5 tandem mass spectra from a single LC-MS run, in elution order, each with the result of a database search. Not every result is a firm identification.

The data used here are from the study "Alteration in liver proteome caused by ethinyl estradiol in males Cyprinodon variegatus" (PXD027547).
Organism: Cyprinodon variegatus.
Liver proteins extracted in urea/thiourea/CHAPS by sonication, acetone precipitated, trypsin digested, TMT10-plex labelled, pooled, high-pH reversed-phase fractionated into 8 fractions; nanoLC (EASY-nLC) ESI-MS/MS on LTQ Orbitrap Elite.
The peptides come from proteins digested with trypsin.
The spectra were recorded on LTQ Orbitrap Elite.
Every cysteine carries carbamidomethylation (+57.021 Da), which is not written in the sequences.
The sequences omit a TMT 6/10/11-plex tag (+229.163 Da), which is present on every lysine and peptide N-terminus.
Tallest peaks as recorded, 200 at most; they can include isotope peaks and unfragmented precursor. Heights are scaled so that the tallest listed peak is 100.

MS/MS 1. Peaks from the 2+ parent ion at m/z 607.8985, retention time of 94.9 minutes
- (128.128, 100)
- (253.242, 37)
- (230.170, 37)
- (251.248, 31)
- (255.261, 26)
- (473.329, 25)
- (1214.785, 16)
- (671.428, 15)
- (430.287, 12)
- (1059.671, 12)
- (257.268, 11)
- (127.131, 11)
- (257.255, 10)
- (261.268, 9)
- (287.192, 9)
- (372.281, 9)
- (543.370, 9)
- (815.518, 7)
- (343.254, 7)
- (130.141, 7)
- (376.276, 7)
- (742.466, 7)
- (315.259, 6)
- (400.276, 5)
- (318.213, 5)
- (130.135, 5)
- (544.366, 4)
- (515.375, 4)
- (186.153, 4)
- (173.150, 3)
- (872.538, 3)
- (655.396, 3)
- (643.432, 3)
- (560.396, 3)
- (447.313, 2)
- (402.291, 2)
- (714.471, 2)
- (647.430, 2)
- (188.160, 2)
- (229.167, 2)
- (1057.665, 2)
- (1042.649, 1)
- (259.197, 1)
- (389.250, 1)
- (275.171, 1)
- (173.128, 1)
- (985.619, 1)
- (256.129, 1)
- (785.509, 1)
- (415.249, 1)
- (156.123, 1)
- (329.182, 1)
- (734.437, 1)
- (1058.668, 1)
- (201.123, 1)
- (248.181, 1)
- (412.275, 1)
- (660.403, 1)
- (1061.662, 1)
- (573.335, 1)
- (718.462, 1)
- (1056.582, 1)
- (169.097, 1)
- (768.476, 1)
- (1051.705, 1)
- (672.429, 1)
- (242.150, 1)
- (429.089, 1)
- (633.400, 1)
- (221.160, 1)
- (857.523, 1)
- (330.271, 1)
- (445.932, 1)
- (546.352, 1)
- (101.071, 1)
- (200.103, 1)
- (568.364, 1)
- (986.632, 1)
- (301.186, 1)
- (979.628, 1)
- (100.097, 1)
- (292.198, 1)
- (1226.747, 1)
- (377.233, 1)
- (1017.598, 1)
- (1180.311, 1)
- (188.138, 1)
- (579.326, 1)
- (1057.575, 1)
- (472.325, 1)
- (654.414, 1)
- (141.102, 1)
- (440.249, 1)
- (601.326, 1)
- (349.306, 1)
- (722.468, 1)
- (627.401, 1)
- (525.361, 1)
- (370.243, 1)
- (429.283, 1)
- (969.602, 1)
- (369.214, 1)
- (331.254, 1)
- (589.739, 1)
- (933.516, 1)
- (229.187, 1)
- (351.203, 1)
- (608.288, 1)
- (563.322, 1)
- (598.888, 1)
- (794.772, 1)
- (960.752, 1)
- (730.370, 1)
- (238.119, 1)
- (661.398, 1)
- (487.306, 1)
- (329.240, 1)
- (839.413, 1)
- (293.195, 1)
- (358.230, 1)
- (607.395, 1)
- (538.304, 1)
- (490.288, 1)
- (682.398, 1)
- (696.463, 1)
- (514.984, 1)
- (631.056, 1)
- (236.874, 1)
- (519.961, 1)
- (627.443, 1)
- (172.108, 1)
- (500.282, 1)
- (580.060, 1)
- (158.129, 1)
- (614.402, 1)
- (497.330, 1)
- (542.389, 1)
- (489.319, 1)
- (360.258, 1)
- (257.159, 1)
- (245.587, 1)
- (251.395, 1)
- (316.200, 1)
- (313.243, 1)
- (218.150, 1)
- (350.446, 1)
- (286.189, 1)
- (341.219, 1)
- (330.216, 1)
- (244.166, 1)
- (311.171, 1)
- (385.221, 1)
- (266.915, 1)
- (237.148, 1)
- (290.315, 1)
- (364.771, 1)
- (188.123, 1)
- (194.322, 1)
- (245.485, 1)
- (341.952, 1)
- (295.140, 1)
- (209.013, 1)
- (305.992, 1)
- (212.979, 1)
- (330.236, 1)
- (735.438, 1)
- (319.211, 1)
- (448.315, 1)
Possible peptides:
- GIPASLAK: 95%
Modified residues: only the fixed ones; Cleavages seen: 7 of 7
Peak assignments:
tag reporter 128.128
whole tag 230.170
prec 1214.785
y2-NH3 430.287
tag reporter 127.131
b1 287.192
a2 372.281
y3-NH3 543.370
y6 815.518
tag reporter 130.141
y1 376.276
b2 400.276
tag reporter 130.135
b5 655.396
y3 560.396
y2 447.313
y4 647.430
a1 259.197
y5 718.462
b6 768.476
b4 568.364
a5 627.401
prec-H2O^2 598.888
b3 497.330
y3-H2O 542.389
y2 13C 448.315

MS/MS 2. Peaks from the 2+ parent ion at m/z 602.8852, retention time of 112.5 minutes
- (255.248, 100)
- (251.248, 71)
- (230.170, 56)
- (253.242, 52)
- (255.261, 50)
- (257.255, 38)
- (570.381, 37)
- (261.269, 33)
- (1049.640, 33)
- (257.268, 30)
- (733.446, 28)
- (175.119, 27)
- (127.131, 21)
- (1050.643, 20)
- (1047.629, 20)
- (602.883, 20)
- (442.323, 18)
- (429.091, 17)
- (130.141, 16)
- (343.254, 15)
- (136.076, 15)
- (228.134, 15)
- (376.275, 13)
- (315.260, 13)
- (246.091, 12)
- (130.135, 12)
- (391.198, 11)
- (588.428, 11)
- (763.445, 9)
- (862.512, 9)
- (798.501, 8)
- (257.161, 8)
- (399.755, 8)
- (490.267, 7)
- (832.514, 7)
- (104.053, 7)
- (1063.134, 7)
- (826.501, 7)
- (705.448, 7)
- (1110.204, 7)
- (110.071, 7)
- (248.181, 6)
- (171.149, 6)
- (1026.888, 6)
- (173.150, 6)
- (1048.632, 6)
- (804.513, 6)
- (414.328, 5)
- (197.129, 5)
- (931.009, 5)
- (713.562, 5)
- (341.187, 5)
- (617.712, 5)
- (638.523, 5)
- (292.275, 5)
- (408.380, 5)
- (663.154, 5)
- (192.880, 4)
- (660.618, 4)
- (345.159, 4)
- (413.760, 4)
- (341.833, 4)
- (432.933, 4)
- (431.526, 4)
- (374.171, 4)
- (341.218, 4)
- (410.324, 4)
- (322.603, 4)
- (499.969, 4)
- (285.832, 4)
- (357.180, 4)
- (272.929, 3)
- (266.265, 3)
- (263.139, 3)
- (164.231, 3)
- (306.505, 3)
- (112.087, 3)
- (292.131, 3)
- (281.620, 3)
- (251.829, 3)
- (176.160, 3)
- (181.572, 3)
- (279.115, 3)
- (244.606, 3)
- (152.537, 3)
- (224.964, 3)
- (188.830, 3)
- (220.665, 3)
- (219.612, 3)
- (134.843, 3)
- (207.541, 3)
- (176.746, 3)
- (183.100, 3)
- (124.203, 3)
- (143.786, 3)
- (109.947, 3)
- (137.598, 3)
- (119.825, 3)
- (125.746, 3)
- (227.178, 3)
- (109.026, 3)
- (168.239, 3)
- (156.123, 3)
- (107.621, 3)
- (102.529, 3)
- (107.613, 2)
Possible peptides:
- LVQYVVVR: 70%
Peak assignments:
whole tag 230.170
b3 570.381
b4 733.446
y1 175.119
tag reporter 127.131
prec^2 602.883
b2 442.323
tag reporter 130.141
b1 343.254
Imm-Y 136.076
a1 315.260
tag reporter 130.135
y6 763.445
y7 862.512
y2-NH3 257.161
b5 832.514
a4 705.448
a5 804.513
a2 414.328
Imm-R-NH3 112.087

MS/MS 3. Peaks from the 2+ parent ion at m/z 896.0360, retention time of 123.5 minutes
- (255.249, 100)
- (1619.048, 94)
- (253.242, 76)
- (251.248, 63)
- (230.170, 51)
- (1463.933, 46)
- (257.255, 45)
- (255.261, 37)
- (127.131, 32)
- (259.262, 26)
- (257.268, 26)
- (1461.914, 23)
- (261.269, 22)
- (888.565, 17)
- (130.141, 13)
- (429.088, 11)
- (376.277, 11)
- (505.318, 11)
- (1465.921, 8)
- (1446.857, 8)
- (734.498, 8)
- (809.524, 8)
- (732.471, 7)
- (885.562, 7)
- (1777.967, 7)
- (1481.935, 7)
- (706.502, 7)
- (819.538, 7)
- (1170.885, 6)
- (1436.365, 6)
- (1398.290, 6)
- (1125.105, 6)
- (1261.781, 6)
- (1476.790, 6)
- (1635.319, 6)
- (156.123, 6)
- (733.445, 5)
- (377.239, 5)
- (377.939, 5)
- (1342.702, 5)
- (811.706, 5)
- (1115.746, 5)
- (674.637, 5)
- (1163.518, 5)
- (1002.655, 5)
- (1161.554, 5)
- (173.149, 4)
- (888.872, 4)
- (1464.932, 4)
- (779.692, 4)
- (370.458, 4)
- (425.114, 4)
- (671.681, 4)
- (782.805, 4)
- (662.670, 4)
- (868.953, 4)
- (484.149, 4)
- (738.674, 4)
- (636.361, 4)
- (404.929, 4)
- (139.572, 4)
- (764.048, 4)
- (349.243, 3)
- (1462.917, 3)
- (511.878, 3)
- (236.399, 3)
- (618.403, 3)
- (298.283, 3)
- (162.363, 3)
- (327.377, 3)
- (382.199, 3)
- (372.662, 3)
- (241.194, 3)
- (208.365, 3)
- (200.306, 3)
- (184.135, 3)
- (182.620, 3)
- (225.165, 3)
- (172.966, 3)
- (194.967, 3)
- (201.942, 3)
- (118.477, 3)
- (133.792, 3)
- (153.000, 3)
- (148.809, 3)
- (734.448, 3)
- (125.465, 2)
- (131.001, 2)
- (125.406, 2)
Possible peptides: unassigned

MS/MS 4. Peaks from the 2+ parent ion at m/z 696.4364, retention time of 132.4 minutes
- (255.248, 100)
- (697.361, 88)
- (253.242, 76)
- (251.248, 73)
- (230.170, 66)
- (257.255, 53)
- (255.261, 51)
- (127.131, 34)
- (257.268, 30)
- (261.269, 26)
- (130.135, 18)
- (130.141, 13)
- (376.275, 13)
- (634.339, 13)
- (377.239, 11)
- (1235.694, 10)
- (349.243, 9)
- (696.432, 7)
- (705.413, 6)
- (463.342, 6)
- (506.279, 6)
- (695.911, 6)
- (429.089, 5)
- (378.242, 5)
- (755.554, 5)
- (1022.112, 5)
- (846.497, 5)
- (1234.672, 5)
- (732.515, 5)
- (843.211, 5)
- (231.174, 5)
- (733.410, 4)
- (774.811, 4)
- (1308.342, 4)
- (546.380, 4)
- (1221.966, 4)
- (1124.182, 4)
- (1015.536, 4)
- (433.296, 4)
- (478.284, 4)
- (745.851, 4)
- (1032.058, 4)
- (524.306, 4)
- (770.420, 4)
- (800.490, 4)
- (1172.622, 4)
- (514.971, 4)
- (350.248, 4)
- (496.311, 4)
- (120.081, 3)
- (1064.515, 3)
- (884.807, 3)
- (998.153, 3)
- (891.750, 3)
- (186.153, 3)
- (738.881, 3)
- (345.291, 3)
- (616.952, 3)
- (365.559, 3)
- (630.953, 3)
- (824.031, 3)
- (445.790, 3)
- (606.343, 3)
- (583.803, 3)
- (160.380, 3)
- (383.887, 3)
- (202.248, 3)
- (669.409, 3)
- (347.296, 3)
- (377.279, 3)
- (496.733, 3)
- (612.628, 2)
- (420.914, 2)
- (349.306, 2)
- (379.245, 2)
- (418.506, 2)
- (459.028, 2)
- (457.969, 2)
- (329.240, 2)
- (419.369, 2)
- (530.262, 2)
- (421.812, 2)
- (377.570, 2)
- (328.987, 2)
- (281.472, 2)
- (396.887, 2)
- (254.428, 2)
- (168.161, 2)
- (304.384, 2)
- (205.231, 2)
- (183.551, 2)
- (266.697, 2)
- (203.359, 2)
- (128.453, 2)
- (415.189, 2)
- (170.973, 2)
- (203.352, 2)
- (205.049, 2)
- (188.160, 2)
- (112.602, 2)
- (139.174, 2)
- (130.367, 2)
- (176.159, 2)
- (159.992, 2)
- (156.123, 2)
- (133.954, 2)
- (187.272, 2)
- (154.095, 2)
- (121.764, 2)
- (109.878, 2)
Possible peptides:
- FEQVILGK: 85%
Modified residues: only the fixed ones; Cleavages seen: 7 of 7
Peak assignments:
whole tag 230.170
tag reporter 127.131
tag reporter 130.135
tag reporter 130.141
y1 376.275
b3 634.339
b1 377.239
a1 349.243
prec^2 696.432
a4 705.413
b2 506.279
b1 13C 378.242
b5 846.497
whole tag 13C 231.174
b4 733.410
y3 546.380
y2 433.296
a2 478.284
a1 13C 350.248
Imm-F 120.081
a3 606.343
y1 13C 377.279
b1 13C2 379.245

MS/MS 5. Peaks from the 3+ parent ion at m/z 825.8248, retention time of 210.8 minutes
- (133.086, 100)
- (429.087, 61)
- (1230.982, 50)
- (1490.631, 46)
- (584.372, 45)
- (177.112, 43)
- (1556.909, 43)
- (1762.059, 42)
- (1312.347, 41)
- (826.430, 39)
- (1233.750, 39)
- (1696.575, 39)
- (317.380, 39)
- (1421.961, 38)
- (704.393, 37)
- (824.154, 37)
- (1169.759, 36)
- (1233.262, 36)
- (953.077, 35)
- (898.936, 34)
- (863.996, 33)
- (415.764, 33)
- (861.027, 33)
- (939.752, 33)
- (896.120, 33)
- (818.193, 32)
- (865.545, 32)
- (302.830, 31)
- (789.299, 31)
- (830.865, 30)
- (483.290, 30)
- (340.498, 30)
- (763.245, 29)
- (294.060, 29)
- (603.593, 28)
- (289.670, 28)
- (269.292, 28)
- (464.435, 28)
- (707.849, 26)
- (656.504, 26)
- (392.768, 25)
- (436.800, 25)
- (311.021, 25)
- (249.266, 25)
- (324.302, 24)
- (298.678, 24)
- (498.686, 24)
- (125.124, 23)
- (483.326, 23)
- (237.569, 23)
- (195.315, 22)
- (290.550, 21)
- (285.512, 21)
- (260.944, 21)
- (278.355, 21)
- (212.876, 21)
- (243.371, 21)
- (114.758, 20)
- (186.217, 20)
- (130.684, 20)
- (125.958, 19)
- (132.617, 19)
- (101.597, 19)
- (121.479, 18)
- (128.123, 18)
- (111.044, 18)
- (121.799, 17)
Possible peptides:
- DKPIRTVM(ox)TEGVAGIGK: 30%
- LHRLDLSENQIQGIPRK: 5%
More than one sequence is compatible with the scan.
Peak assignments (first sequence):
y12^2 704.393
b6 1169.759
y7^2 415.764
tag reporter 128.123